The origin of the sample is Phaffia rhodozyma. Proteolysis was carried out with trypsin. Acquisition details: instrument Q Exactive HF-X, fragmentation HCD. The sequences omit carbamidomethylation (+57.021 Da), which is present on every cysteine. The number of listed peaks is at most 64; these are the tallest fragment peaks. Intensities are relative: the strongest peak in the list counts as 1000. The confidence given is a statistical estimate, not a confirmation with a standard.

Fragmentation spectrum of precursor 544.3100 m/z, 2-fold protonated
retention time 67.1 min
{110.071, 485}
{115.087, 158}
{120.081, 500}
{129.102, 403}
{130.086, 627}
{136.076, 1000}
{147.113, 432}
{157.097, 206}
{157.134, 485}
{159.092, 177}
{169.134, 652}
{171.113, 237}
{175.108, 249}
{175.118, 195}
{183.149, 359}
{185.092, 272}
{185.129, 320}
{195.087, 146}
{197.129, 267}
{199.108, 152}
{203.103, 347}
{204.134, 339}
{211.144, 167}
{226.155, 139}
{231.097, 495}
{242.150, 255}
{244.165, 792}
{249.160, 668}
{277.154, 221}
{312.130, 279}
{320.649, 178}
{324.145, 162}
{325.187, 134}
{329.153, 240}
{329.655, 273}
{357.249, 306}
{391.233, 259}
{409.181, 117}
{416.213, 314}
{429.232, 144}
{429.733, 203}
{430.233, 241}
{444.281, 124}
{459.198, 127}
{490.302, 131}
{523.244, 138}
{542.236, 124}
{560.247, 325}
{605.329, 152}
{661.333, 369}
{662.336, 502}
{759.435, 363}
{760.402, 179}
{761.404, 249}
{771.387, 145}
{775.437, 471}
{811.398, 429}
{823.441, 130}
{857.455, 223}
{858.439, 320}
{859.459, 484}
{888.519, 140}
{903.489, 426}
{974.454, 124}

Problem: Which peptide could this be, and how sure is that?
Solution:
1. LAGAAVDVFPK (confident)

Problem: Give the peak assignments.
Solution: immonium F 120.08; y1-H2O 129.10; y1-NH3 130.09; y1 147.11; a2 157.13; b2 185.13; y2-H2O 226.16; b3 242.15; y2 244.17; y3 391.23; y4 490.30; y5 605.33; y7 775.44; y9 903.49

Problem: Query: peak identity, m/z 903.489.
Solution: Ion: y9. m/z: 903.489. Corresponds to the last 9 residues (GAAVDVFPK), charge 1+.

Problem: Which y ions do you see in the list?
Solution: y1, y2, y3, y4, y5, y7 and y9.